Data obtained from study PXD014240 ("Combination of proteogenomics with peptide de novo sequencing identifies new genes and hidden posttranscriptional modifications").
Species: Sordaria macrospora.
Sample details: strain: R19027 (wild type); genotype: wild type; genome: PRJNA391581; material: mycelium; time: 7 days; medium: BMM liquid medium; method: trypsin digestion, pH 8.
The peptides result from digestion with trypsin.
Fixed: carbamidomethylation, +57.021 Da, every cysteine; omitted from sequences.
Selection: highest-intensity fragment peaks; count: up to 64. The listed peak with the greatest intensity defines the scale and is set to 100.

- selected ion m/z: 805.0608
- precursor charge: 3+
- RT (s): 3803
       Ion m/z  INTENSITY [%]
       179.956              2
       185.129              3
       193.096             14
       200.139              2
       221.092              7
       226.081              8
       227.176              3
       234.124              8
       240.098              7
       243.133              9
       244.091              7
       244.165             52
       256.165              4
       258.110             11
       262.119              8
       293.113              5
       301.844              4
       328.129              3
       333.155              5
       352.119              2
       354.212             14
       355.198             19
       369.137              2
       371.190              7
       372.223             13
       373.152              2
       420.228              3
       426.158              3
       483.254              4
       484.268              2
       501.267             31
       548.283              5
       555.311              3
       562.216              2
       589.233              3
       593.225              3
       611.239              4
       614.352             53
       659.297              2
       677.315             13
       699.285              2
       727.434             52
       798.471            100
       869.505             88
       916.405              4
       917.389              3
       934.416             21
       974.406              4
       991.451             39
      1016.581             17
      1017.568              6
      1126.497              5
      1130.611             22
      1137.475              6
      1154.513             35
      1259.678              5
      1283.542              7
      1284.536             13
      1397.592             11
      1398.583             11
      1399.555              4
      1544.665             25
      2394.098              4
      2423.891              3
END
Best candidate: KAGYQEQEGYENFAALLEQPK (near certain, 99%)
Modifications: none
Chemical formula: C108H161N27O36
Error: +0.3 ppm
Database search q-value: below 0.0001
From protein: Protein transport protein SEC23 (SMACR_04008, A0A8S8ZPE0)
Location: 675-695
Species: Sordaria macrospora
Precursor neutral mass: 2412.161 Da
Peaks accounted for: {"y(7)": 798.471, "y(8)": 869.505, "y(5)": 614.352, "y(2)": 244.165, "y(6)": 727.434, "b(9)": 991.451, "b(10)": 1154.513, "y(4)": 501.267, "b(13)": 1544.665, "y(10)": 1130.611, "b(8)": 934.416, "y(3)-NH3": 355.198, "y(9)": 1016.581, "y(3)-H2O": 354.212, "internal GY-CO": 193.096, "y(3)": 372.223, "b(6)": 677.315, "b(12) 13C": 1398.583, "internal QE": 258.110, "b(12)": 1397.592, "internal LE": 243.133, "internal EN-H2O": 226.081, "internal NF-CO": 234.124, "internal NF": 262.119, "internal QE-H2O": 240.098, "internal LEQ": 371.190, "internal EN": 244.091, "b(11)": 1283.542, "internal GY": 221.092, "b(10)-NH3": 1137.475, "b(5)": 548.283, "internal YE": 293.113, "y(11)": 1259.678, "internal NFA": 333.155, "internal AAL": 256.165, "b(9)-NH3": 974.406, "y(4)-H2O": 483.254, "b(8)-H2O": 916.405, "internal AL": 185.129, "b(4)": 420.228, "internal LL": 227.176, "b(8)-NH3": 917.389, "b(2)": 200.139}